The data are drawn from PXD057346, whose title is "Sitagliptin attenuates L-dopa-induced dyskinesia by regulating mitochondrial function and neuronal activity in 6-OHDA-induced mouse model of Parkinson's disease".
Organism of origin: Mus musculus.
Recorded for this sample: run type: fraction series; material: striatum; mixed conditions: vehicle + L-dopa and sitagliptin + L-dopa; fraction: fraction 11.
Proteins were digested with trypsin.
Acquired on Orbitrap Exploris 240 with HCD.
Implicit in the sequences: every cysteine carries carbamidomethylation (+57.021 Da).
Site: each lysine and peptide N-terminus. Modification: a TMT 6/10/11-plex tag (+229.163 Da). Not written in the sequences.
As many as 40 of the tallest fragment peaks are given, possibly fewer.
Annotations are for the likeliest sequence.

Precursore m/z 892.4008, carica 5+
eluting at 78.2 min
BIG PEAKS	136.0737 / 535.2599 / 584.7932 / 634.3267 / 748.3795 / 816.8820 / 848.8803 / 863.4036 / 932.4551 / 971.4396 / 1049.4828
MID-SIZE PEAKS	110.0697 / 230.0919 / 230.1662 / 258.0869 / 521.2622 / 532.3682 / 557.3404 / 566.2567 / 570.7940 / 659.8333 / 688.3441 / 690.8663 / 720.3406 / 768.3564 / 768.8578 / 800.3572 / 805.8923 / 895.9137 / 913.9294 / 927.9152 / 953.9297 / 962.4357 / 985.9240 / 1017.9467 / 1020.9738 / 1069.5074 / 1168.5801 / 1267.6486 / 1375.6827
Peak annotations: imm H 110.0697, imm Y 136.0737, internal-PC-CO 230.0919, cleaved tag 230.1662, internal-PC 258.0869, y2+ 532.3682, b8++ 535.2599, b3+ 557.3404, y12+++ 566.2567, b9++ 584.7932, b10++ 634.3267, y10-CH4SO++ 688.3441, b11++ 690.8663, y10++ 720.3406, b12++ 748.3795, y11-CH4SO++ 768.3564, y11-CH4SO++ M+1 768.8578, y11++ 800.3572, b13++ 805.8923, y12-CH4SO++ 816.8820, y12++ 848.8803, b14++ 863.4036, y14-CH4SO++ 895.9137, b15++ 913.9294, y14++ 927.9152, b7+ 932.4551, b16-H2O++ 962.4357, b16++ 971.4396, b17++ 1020.9738, b18++ 1049.4828, b8+ 1069.5074, b9+ 1168.5801, b10+ 1267.6486, y10-CH4SO+ 1375.6827
Peptide call: VIDCSGAHVVLDDDTDVGYVEDGTPCGPSMM(+15.99)CLDRK
P(correct): 55%
Also possible: VIDCSGAHVVLDDDTDVGYVEDGTPCGPSM(+15.99)MCLDRK 45%
The peaks do not settle the modification site.
From protein: Disintegrin and metalloproteinase domain-containing protein 23 (Adam23, Q9R1V7); Residues: 686-721; Measured neutral mass: 4456.968 Da